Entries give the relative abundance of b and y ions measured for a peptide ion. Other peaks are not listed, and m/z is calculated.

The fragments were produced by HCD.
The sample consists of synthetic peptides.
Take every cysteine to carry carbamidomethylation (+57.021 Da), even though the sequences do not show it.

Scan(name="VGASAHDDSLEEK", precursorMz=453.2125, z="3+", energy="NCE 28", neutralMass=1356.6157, peak_list={147.113: (4, "y1"), 157.097: (6, "b2"), 276.155: (7, "y2"), 405.198: (1, "y3"), 486.717: (12, "y8++"), 522.236: (6, "y9++"), 565.752: (13, "y10++"), 601.270: (19, "y11++"), 605.314: (3, "y5"), 629.781: (100, "y12++"), 720.341: (2, "y6"), 835.368: (6, "y7"), 972.427: (4, "y8")})

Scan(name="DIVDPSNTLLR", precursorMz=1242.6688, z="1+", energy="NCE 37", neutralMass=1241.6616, peak_list={175.119: (16, "y1"), 229.118: (4, "b2"), 288.203: (2, "y2"), 328.187: (1, "b3"), 401.287: (3, "y3"), 502.335: (2, "y4"), 616.378: (2, "y5"), 800.462: (100, "y7"), 1127.642: (3, "y10")})

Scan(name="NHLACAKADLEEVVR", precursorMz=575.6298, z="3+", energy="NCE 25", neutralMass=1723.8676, peak_list={175.119: (4, "y1"), 252.109: (46, "b2"), 365.193: (18, "b3"), 373.256: (4, "y3"), 398.200: (2, "b7++"), 433.719: (8, "b8++"), 436.230: (5, "b4"), 491.232: (12, "b9++"), 502.298: (9, "y4"), 529.796: (4, "y9++"), 547.774: (5, "b10++"), 565.314: (2, "y10++"), 596.261: (3, "b5"), 612.296: (4, "b11++"), 631.341: (14, "y5"), 645.330: (10, "y11++"), 667.298: (13, "b6"), 676.817: (5, "b12++"), 680.848: (50, "y12++"), 726.351: (2, "b13++"), 737.390: (100, "y13++"), 744.425: (15, "y6"), 795.393: (5, "b7"), 859.452: (15, "y7"), 930.489: (22, "y8"), 1058.584: (1, "y9"), 1129.621: (1, "y10")})

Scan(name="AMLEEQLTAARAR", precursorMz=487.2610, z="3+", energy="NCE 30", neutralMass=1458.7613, peak_list={175.119: (3, "y1"), 203.085: (12, "b2"), 316.169: (1, "b3"), 323.193: (1, "y6++"), 379.735: (2, "y7++"), 443.764: (9, "y8++"), 508.286: (26, "y9++"), 572.807: (51, "y10++"), 629.349: (100, "y11++"), 645.379: (2, "y6"), 694.869: (6, "y12++")})

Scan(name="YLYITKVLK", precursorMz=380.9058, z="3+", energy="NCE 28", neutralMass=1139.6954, peak_list={147.113: (26, "y1"), 260.197: (17, "y2"), 277.155: (48, "b2"), 294.708: (4, "y5++"), 351.250: (13, "y6++"), 359.265: (19, "y3"), 432.781: (37, "y7++"), 440.218: (4, "b3"), 487.360: (13, "y4"), 489.323: (13, "y8++"), 588.408: (100, "y5"), 701.492: (83, "y6"), 864.555: (26, "y7")})